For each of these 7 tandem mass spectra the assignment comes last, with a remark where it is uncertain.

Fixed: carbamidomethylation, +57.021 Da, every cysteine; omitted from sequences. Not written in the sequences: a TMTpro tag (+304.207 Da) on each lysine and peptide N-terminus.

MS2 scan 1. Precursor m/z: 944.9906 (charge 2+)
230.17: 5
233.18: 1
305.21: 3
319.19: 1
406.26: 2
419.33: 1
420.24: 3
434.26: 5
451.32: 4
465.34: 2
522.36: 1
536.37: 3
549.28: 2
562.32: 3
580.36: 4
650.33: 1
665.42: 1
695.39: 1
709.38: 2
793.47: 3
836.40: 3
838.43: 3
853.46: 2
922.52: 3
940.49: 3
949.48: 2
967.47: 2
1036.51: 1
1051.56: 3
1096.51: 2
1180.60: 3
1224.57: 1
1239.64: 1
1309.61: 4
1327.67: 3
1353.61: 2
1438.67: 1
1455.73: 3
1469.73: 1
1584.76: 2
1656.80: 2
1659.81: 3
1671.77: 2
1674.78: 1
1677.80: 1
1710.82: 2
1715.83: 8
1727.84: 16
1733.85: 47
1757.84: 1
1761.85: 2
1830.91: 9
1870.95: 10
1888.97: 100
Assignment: DETGELSSADEK
Probability correct: 90%
Molecular formula: C66[13C]14H131N15[15N]4O32; Residues the ladder does not order: G4-E5, S8-A9
Peak assignments:
tag ion	305.21
b1	420.24
y1	451.32
b2	549.28
y2	580.36
b3	650.33
y3	695.39
b5	836.40
y5	853.46
y6	940.49
b6	949.48
b7	1036.51
y9	1239.64
b10	1309.61
y11	1469.73
prec	1888.97

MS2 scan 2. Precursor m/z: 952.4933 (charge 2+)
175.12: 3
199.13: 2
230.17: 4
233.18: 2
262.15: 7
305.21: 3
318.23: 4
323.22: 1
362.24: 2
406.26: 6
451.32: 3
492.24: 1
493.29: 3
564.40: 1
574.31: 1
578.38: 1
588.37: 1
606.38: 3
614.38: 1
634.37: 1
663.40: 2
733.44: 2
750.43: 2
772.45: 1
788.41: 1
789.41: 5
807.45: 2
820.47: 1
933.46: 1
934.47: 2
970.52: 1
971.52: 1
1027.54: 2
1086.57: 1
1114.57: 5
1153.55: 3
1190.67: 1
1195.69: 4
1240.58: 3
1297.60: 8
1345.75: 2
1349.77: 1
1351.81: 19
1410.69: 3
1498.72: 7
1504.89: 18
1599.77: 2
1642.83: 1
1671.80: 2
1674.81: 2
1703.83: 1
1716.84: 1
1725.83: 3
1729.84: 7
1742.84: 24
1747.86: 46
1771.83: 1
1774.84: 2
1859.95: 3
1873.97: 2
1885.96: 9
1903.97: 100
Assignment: TSLGSGYGSPSITESR selected as M+1
Probability correct: 99%
Molecular formula: C74[13C]7H132N20[15N]2O30; Residues the ladder does not order: P10-I12, T13-E14
Peak assignments:
y1	175.12
y2	262.15
tag ion	305.21
b1	406.26
y4	492.24
b2	493.29
a3	578.38
b3-H2O	588.37
b3	606.38
b4	663.40
b5	750.43
y7	789.41
b6	807.45
y9	933.46
y9 M+1	934.47
b7	970.52
b7 M+1	971.52
b8	1027.54
a9	1086.57
b9	1114.57
y11	1153.55
y12	1240.58
y13	1297.60
y14	1410.69

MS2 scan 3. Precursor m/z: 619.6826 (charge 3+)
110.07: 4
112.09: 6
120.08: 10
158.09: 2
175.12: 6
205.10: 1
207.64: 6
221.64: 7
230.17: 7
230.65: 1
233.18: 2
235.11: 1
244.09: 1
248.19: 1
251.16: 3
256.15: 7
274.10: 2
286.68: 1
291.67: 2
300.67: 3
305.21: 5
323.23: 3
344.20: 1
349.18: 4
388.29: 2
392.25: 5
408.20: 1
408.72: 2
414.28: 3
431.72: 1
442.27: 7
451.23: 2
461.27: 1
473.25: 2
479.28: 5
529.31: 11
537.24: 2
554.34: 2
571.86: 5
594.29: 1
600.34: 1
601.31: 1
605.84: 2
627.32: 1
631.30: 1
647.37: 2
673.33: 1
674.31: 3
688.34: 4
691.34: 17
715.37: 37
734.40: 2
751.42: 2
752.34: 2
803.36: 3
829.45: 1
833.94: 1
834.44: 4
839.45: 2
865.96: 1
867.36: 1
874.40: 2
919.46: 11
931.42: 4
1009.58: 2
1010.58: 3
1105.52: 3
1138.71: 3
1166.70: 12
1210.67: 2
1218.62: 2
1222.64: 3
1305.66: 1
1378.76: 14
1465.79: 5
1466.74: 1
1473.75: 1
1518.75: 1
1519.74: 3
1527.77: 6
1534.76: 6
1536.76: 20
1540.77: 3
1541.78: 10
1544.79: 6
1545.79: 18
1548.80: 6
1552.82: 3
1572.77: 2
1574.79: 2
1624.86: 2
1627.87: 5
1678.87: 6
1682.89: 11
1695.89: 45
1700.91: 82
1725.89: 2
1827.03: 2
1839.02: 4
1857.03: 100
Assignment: SSPASKPGSTSSR
Probability correct: 90%
Molecular formula: C65[13C]14H135N19[15N]4O27; Residues the ladder does not order: P3-A4, G8-T10
Peak assignments:
imm. R-NH3	112.09
y1-NH3	158.09
y1	175.12
tag ion	305.21
y3	349.18
b1	392.25
b2-H2O	461.27
b2	479.28
y6	594.29
y9^2	605.84
b4	647.37
y7-H2O	673.33
y7-NH3	674.31
y7	691.34
b5	734.40
a6	1138.71
b6	1166.70
y9	1210.67
y11	1378.76
y12	1465.79
prec	1857.03

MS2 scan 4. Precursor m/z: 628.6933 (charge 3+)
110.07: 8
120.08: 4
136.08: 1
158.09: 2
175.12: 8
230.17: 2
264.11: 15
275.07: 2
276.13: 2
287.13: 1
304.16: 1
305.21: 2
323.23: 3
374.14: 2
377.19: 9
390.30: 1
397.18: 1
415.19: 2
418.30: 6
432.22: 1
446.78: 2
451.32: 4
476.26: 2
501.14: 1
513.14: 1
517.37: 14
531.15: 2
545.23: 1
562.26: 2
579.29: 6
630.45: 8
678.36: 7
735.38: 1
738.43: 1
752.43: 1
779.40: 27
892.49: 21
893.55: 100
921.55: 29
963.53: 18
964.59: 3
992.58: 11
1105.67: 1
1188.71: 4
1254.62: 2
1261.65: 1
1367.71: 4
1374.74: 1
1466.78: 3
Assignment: LVIN(-17.03)GHAITVFQER
Probability correct: 70%
Peak assignments:
imm. H	110.07
imm. F	120.08
y1-NH3	158.09
y1	175.12
internal FQ	276.13
y2-NH3	287.13
y2	304.16
tag ion	305.21
a1	390.30
y3-NH3	415.19
b1	418.30
y3	432.22
b2	517.37
y4-NH3	562.26
y4	579.29
b3	630.45
y5	678.36
y6	779.40
y7	892.49
a6	893.55
b6	921.55
y8	963.53
a7	964.59
b7	992.58
b8	1105.67
b9-H2O	1188.71
y11	1254.62
y12	1367.71
y13	1466.78

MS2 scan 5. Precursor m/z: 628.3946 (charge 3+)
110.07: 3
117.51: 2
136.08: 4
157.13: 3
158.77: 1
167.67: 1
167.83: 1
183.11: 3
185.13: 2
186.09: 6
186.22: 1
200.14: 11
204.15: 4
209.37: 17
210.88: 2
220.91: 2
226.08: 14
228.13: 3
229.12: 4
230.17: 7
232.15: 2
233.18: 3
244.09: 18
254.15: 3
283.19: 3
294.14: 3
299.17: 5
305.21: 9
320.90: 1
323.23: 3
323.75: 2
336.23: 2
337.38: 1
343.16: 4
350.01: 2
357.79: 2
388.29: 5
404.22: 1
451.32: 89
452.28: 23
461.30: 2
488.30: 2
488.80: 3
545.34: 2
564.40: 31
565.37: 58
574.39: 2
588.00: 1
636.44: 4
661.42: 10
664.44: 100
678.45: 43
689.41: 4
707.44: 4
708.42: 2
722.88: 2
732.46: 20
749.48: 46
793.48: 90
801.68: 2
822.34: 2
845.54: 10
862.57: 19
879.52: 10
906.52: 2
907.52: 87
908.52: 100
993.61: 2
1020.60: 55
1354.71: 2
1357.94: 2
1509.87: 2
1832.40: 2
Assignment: FLVENILANLK selected as M+1
Probability correct: 99%
Molecular formula: C76[13C]14H150N16[15N]4O22; Residues the ladder does not order: none
Peak assignments:
internal LA-CO	157.13
internal LA	185.13
internal AN	186.09
internal NI-CO	200.14
internal EN-H2O	226.08
internal NI	228.13
internal VE	229.12
internal EN	244.09
internal LAN	299.17
tag ion	305.21
internal VEN	343.16
y1	451.32
b1	452.28
y2	564.40
b2	565.37
a3	636.44
y3-NH3	661.42
b3	664.44
y3	678.45
y10-NH3^2	707.44
y4-NH3	732.46
y4	749.48
b4	793.48
y5-NH3	845.54
y5	862.57
a5	879.52
b5	907.52
b5 M+1	908.52
b6	1020.60

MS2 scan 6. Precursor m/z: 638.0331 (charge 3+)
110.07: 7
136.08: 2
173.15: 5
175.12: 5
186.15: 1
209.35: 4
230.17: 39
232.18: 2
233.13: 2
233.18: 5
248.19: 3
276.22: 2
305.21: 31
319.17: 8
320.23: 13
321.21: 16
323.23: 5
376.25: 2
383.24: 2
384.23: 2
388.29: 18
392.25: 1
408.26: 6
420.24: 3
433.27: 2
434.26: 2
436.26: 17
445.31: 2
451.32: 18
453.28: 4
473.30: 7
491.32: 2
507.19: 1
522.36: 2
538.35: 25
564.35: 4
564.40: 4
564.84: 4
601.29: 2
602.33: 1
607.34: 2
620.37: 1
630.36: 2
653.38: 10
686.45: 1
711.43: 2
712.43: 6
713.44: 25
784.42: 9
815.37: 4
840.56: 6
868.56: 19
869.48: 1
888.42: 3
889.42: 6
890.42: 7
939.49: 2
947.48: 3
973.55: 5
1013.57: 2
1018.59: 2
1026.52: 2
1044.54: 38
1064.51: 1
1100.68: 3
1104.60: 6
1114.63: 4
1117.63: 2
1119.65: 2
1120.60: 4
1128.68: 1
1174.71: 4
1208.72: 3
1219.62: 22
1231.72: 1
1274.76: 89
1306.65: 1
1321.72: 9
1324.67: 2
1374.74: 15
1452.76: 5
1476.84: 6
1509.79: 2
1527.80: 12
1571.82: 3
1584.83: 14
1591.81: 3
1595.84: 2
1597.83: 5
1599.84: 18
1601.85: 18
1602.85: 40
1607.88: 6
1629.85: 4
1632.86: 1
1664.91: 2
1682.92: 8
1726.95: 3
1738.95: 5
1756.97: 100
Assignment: MKPYMDSK
Probability correct: 99%
Molecular formula: C67[13C]21H145N13[15N]6O22S2; Residues the ladder does not order: none
Peak assignments:
imm. Y	136.08
tag ion	305.21
a1	408.26
b1	436.26
y1	451.32
internal PYMD	507.19
y2	538.35
b4^2	564.84
b5^2	630.36
y3	653.38
y4	784.42
a2	840.56
b2	868.56
y5	947.48
y6-H2O	1026.52
y6	1044.54
a4	1100.68
b4	1128.68
b6	1374.74
y7	1476.84

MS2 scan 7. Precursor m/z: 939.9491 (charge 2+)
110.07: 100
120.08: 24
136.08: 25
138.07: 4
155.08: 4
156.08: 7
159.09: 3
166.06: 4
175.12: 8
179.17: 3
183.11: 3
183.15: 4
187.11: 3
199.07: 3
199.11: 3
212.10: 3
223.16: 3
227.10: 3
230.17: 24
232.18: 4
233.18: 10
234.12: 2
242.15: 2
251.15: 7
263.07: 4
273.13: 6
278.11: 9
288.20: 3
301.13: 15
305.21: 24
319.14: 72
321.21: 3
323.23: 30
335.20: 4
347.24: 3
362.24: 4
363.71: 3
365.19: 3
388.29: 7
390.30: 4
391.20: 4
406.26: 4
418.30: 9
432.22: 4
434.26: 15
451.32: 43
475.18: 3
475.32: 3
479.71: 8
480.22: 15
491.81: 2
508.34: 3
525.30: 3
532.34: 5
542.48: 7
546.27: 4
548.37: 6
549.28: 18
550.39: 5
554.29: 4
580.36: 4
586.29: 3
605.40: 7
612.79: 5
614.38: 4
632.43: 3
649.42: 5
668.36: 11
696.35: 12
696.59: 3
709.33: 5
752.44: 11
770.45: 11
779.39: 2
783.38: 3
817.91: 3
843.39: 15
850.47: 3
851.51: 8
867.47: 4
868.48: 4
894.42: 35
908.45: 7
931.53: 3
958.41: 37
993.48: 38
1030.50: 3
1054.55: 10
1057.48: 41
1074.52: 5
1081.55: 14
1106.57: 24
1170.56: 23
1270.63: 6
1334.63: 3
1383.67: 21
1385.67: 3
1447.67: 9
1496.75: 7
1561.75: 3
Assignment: EDFM(+15.99)DVLYNIHY
Probability correct: 99%
Molecular formula: C80[13C]7H124N16[15N]2O26S; Residues the ladder does not order: H11-Y12
Peak assignments:
imm. H	110.07
imm. F	120.08
imm. Y	136.08
internal IH-CO	223.16
internal IH	251.15
internal M(+15.99)D	263.07
internal YN	278.11
y2-H2O	301.13
tag ion	305.21
y2	319.14
internal NIH	365.19
internal LYN	391.20
a1	406.26
y3	432.22
b1	434.26
y4	546.27
b2	549.28
a3	668.36
b3	696.35
y5	709.33
b4-CH4SO	779.39
b4	843.39
b5-CH4SO	894.42
b5	958.41
b6-CH4SO	993.48
b6	1057.48
b7-CH4SO	1106.57
b7	1170.56
b9-CH4SO	1383.67
b9	1447.67
b10-CH4SO	1496.75

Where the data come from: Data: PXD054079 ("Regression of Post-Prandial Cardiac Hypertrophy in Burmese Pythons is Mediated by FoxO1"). Sample species: Python bivittatus. The study asks how post-prandial cardiac hypertrophy in Burmese pythons regresses during fasting after a meal. Python ventricular tissue from several feeding timepoints (2 pythons per timepoint, 2 preparations per ventricle) was profiled by TMT-based proteomics alongside transcriptomics, and FoxO1 function was tested in cultured cardiomyocytes treated with post-fed python plasma. Digestion: trypsin. These spectra were measured on Q Exactive HF-X. Charge deconvolution was applied to those fragments whose charge was readable.